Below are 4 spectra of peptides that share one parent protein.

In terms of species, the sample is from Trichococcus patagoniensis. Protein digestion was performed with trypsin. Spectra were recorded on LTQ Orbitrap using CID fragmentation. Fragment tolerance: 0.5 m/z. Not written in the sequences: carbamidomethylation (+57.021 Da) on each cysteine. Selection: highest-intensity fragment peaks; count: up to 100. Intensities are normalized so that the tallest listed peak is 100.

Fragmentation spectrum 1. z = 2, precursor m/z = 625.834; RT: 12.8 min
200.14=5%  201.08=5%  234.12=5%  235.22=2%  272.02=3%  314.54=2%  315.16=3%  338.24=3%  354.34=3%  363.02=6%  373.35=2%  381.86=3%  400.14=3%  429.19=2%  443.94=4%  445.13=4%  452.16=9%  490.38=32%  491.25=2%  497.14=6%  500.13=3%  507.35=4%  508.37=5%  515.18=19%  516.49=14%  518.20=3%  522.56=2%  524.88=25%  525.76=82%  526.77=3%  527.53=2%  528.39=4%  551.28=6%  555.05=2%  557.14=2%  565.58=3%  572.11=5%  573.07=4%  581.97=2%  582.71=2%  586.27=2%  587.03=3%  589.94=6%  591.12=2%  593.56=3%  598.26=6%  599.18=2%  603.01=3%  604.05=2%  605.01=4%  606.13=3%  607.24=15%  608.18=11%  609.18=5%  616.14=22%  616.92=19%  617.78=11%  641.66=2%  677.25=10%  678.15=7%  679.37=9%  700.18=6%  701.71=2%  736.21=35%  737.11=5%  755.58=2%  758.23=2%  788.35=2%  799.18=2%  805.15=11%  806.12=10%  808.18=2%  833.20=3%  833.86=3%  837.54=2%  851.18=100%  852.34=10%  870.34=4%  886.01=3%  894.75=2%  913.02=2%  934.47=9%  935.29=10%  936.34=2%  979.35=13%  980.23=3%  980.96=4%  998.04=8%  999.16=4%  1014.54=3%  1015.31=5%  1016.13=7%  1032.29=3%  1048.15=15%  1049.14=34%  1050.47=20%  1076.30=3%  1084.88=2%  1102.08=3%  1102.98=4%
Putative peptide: SIAKDGGAVNYR (99%)
Peak annotations:
338.24 y2 +YR
452.16 y3 +N
551.28 y4 +V
679.37 y6 +GA
736.21 y7 +G
851.18 y8 +D
979.35 y9 +K
490.38 y9++
1050.47 y10 +A
525.76 y10++
201.08 b2 +SI
272.02 b3 +A
400.14 b4 +K
515.18 b5 +D
572.11 b6 +G
700.18 b8 +GA
1076.30 b11 +VNY
833.20 y8-H2O
497.14 b5-H2O
737.11 y7 13C
852.34 y8 13C
980.23 y9 13C

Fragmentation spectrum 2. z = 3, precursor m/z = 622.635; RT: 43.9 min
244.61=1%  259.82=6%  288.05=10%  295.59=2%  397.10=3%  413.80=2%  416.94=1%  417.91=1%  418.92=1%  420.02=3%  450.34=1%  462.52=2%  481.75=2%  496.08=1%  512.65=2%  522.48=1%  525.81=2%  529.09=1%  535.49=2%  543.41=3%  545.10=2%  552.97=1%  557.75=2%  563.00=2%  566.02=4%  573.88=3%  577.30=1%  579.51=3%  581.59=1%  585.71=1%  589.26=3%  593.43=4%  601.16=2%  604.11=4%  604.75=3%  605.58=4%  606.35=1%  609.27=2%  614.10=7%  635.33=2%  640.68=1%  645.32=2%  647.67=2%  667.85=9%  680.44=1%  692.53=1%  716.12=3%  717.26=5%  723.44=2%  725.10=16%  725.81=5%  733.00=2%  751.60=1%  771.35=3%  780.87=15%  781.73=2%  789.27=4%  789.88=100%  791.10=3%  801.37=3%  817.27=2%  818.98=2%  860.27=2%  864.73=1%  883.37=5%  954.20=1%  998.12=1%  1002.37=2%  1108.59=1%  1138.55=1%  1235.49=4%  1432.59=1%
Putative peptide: TWEDVPDEIKETFEK (99%)
Peak annotations:
1235.49 y10
667.85 y11++ +V
725.10 y12++ +D
789.88 y13++ +E
589.26 y14+++ +W
288.05 b2 +TW
543.41 b9++
860.27 b14++
780.87 y13-H2O++

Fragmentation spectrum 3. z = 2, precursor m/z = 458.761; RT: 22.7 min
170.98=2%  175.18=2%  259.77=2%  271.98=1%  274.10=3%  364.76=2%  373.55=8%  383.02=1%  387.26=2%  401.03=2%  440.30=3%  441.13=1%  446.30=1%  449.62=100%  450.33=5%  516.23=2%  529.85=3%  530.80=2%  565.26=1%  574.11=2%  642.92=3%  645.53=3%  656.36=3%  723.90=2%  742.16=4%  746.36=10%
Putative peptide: GLTEEIVR (99%)
Peak annotations:
274.10 y2 +VR
387.26 y3 +I
746.36 y6 +TEE
373.55 y6++
742.16 b7
449.62 precursor-H2O++

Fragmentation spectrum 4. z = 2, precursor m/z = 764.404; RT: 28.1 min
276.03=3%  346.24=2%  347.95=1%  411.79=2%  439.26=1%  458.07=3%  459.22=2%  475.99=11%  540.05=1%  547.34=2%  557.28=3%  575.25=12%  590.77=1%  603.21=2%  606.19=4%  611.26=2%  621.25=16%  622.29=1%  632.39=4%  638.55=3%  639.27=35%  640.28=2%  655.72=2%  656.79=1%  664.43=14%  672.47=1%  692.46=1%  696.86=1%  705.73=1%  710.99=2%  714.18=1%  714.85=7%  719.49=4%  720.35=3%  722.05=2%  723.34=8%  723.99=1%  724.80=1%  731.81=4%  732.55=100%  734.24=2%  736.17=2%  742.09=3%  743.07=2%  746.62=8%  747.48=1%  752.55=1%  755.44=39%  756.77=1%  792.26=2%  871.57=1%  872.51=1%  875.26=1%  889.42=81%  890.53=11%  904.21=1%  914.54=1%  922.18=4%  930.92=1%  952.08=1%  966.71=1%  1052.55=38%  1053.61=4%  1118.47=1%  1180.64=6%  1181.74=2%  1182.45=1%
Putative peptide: VTM[Oxidation]KYPSVFLNGR (99%)
Peak annotations:
606.19 y5
889.42 y8 +PSV
1052.55 y9 +Y
1180.64 y10 +K
664.43 y11++ +M[Oxidation]
714.85 y12++ +T
475.99 b4
639.27 b5 +Y
736.17 b6 +P
458.07 b4-H2O
621.25 b5-H2O
755.44 precursor-H2O++
640.28 b5 13C
890.53 y8 13C
1053.61 y9 13C
1181.74 y10 13C

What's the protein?
Iron-regulated ABC transporter membrane component SufB (C8U37_11210, A0A2T5IIW4).

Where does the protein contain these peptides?
GLTEEIVR (27-34), TWEDVPDEIKETFEK (90-104), VTMKYPSVFLNGR (294-306), SIAKDGGAVNYR (345-356).

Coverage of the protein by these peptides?
Sequence coverage is 10% (48 of 464 residues).